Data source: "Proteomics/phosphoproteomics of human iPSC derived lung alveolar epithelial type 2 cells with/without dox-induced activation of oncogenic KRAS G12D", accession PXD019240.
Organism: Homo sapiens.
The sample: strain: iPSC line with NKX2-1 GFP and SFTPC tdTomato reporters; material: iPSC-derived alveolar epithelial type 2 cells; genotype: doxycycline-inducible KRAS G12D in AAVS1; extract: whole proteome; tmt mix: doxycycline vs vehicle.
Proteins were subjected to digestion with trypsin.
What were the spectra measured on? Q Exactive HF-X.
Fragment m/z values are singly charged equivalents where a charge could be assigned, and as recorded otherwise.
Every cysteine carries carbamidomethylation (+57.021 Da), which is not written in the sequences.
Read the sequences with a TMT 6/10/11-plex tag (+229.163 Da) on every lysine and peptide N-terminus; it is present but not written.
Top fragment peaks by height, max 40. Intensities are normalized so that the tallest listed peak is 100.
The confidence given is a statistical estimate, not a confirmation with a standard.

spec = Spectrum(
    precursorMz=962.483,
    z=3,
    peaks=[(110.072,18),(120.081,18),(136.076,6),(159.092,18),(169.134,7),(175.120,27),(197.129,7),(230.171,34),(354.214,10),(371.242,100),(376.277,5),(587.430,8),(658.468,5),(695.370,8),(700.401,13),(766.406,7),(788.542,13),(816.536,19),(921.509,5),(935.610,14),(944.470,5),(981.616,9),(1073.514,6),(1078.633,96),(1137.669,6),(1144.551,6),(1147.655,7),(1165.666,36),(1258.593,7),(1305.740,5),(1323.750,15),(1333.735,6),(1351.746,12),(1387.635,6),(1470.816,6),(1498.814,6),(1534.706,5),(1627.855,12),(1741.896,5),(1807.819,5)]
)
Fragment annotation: y1 at 175.120, y3 at 371.242, y6 at 700.401, y8 at 944.470, y9 at 1073.514, y10 at 1144.551, y11 at 1258.593, y12 at 1387.635, y13 at 1534.706, y15 at 1807.819, b1 at 587.430, b2 at 658.468, b4 at 816.536, b6 at 1078.633, b7 at 1165.666, b8 at 1351.746, b9 at 1498.814, b10 at 1627.855, b11 at 1741.896, y3-17 at 354.214, b7-18 at 1147.655, b8-18 at 1333.735, a4 at 788.542, a7 at 1137.669, a8 at 1323.750, a9 at 1470.816, PV-28 internal at 169.134, PV internal at 197.129, imm. F at 120.081, imm. W at 159.092, intact tag at 230.171
Top candidate: KASAFN(deam)SWFENAEEDLTDPVR, 98%
Modifications: deamidation on N6 | Molecular formula: C123[13C]8H195N29[15N]2O42 | Bonds covered: 14 of 20 | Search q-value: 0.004 | Source protein: Spectrin alpha chain, non-erythrocytic 1 (SPTAN1, Q13813) | Species: Homo sapiens